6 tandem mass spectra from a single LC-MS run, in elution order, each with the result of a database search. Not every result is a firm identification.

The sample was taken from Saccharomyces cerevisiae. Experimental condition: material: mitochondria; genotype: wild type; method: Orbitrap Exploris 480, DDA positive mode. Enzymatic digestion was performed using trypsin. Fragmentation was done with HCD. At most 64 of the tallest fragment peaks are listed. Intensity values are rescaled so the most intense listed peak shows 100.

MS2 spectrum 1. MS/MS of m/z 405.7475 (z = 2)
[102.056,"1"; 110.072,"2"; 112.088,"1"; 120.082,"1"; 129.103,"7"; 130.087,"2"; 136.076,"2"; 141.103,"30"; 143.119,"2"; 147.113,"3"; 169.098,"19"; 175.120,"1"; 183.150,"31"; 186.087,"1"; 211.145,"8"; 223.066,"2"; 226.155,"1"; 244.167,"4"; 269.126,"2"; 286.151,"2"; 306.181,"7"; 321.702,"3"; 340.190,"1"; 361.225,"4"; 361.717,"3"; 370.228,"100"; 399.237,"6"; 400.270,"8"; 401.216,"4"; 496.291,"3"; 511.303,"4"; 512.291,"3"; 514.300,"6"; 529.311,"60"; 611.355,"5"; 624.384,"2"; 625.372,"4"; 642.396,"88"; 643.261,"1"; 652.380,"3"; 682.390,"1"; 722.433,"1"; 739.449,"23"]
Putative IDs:
* APIERPK (0.99)
Modified residues: none
Formula: C36H63N11O10
Specificity: one end was not made by the enzyme
Residues the ladder does not order: none
Fragment assignments: y1 = 147.113; y2 = 244.167; y3 = 400.270; y4 = 529.311; y5 = 642.396; y5²⁺ = 321.702; y6 = 739.449; y6²⁺ = 370.228; b2 = 169.098; y1-H2O = 129.103; y1-NH3 = 130.087; y2-H2O = 226.155; y4-H2O = 511.303; y5-H2O = 624.384; y5-NH3 = 625.372; y6-H2O²⁺ = 361.225; y6-NH3²⁺ = 361.717; a2 = 141.103; internal PI-CO = 183.150; internal PI = 211.145; internal ER = 286.151; internal PIE = 340.190; internal IER = 399.237; internal PIER = 496.291; imm(E) = 102.056; imm(R-NH3) = 112.088

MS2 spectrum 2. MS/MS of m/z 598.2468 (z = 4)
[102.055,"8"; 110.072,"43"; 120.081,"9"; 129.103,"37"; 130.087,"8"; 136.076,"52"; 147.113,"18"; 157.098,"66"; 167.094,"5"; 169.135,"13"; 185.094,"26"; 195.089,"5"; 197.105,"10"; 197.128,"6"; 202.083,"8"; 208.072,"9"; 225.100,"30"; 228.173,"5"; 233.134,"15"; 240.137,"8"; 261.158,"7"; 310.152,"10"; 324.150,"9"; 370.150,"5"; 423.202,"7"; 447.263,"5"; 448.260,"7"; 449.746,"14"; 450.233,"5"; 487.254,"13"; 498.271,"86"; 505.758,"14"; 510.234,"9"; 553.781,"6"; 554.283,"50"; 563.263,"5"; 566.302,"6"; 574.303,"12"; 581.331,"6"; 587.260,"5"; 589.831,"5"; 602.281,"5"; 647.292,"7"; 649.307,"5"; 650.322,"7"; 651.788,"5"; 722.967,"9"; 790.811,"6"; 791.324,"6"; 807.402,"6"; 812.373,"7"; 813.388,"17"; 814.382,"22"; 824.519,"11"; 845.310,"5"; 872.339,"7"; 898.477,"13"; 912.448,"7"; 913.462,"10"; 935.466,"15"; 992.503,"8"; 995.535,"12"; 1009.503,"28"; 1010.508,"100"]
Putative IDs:
* SHGEVHYYEAEAYDVDPENK + a calcium ion in place of two protons (+37.947 Da) (site open) (0.90)
Fragment assignments: y1 = 147.113; y2 = 261.158; y4 = 487.254; y5 = 602.281; y13²⁺ = 790.811; y14²⁺ = 872.339; b2 = 225.100; b5 = 510.234; b6 = 647.292; b6²⁺ = 324.150; b10²⁺ = 587.260; b14²⁺ = 845.310; y1-H2O = 129.103; y1-NH3 = 130.087; a2 = 197.105; internal HGEV = 423.202; internal VHYY = 563.263; imm(E) = 102.055; imm(H) = 110.072; imm(Y) = 136.076

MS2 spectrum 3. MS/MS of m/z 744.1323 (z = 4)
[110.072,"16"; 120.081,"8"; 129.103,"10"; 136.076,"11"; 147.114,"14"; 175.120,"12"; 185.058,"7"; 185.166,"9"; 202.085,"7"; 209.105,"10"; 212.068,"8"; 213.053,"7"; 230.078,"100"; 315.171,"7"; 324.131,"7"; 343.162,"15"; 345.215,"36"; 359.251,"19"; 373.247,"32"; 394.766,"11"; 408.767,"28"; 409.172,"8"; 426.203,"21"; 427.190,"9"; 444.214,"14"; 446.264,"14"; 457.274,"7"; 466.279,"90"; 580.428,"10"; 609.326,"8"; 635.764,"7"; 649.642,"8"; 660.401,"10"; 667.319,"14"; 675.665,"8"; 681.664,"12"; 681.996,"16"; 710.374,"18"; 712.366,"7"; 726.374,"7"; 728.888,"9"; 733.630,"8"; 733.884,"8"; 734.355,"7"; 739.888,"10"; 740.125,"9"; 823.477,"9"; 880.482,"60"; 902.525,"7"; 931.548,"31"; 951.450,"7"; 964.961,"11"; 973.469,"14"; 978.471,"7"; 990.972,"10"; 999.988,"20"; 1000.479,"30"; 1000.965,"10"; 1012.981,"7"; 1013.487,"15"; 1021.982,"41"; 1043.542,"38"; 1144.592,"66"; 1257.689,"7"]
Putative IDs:
* LRKPIHADPPSFAEQSTSAEILETGIK with a calcium ion in place of two protons (+37.947 Da); the site is not settled (0.40)
* other (0.60)
Fragment assignments: y1 = 147.114; y6 = 660.401; y8 = 902.525; y18²⁺ = 973.469; y19²⁺ = 1021.982; b6²⁺ = 373.247; b7²⁺ = 408.767; b8 = 931.548; b8²⁺ = 466.279; b18²⁺ = 1000.965; b20³⁺ = 734.355; y1-H2O = 129.103; y18-NH3²⁺ = 964.961; y19-H2O²⁺ = 1012.981; y19-NH3²⁺ = 1013.487; b8-H2O²⁺ = 457.274; precursor-NH3⁴⁺ = 739.888; internal HA = 209.105; internal HAD = 324.131; imm(H) = 110.072; imm(F) = 120.081

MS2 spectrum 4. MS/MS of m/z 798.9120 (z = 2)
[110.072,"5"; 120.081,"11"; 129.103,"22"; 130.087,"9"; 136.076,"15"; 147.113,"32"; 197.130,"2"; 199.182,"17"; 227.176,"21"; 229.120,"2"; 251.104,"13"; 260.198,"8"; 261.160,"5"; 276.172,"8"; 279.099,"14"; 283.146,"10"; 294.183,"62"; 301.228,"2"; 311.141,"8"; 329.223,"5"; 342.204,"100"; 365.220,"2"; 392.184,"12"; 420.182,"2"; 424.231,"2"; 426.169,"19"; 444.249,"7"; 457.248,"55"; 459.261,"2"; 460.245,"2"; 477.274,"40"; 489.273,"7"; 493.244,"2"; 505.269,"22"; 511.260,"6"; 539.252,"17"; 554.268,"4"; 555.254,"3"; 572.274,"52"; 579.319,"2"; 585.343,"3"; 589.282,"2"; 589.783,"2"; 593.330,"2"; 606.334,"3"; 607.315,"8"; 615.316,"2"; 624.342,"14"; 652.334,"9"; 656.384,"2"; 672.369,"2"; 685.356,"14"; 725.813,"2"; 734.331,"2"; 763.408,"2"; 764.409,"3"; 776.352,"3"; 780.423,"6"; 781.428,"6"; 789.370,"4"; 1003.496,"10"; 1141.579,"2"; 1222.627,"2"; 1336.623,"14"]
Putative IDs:
* IRSEVATMDFADLK via the M+1 peak (0.45)
* other (0.55)
Fragment assignments: y1 = 147.113; y2 = 260.198; y5 = 593.330; b5 = 585.343; b6 = 656.384; b9 = 1003.496; b12 = 1336.623; y1-H2O = 129.103; y1-NH3 = 130.087; b9-H2O²⁺ = 493.244; imm(F) = 120.081

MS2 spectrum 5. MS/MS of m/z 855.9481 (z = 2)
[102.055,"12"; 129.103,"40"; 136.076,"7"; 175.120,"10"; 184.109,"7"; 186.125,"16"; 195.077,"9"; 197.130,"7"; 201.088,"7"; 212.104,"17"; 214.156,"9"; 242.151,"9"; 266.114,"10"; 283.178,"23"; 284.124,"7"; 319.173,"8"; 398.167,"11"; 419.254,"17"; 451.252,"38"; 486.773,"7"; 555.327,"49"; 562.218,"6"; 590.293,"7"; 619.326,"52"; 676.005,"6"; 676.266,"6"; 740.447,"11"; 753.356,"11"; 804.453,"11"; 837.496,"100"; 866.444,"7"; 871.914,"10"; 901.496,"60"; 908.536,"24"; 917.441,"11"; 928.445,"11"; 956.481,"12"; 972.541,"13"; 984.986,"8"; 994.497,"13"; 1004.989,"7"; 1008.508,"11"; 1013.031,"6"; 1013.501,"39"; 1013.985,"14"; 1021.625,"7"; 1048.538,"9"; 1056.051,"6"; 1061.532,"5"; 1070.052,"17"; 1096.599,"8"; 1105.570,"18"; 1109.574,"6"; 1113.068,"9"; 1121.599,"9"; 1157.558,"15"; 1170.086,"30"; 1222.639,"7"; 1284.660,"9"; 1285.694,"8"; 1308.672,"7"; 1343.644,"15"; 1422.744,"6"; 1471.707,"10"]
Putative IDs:
* GLNAAYIYQIGLN(deam)GSR (0.50)
* other (0.50)
Fragment assignments: y1 = 175.120; y3 = 319.173; y9 = 1008.508; y10 = 1121.599; y11 = 1284.660; b6 = 590.293; b8 = 866.444; b9 = 994.497; imm(Y) = 136.076

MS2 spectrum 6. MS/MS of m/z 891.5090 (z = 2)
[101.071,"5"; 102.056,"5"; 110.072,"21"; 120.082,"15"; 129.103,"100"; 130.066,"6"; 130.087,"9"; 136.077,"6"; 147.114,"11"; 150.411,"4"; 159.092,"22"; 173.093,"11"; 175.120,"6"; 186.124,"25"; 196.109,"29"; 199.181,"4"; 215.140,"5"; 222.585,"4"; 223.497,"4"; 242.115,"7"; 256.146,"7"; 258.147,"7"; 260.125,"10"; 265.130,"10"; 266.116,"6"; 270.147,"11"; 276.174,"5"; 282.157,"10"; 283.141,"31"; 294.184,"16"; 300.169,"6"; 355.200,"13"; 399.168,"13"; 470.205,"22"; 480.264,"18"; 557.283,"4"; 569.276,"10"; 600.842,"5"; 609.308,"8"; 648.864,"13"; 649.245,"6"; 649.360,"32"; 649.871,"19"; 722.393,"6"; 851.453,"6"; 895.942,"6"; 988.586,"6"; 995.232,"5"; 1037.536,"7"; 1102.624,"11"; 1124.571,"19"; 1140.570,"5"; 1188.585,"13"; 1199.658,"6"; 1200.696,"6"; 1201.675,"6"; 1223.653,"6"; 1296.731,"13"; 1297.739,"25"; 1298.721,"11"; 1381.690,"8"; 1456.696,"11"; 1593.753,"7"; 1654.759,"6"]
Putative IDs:
* TASLLPPN(deam)SGILGQLTAK (0.45)
* TASLLPPNSGILGQ(deam)LTAK (0.40)
* other (0.15)
Fragment assignments for the leading candidate: y1 = 147.114; y11 = 1102.624; y12 = 1199.658; y13 = 1296.731; y13²⁺ = 648.864; b2 = 173.093; b3 = 260.125; y1-H2O = 129.103; y1-NH3 = 130.087; b3-H2O = 242.115; b4-H2O = 355.200; imm(Q) = 101.071